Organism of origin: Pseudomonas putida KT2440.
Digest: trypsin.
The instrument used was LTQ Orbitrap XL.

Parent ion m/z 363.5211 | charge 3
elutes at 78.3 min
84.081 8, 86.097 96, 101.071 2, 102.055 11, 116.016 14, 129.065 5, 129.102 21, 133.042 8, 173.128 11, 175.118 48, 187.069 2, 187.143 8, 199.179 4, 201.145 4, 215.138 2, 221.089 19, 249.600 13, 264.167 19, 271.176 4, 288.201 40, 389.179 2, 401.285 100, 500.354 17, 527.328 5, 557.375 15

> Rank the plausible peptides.
AGENC(+57.02)GVLLR - very strong, 99%

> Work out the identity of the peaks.
86.10  imm(L/I)
101.07  a(2)+
102.06  imm(E)
129.07  b(2)+
133.04  imm(C(cam))
175.12  y(1)+
187.07  int(GE)
201.15  y(3)++
271.18  y(2)-NH3+
288.20  y(2)+
401.29  y(3)+
500.35  y(4)+
557.38  y(5)+

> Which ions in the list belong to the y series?
y1, y2, y3, y4 and y5.

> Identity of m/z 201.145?
m/z 201.145 = y(3)++; the last 3 residues (LLR), charge 2+.

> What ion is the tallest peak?
The peak at m/z 401.285 belongs to y(3)+, i.e. the last 3 residues (LLR), charge 1+.

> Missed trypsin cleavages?
The peptide contains none.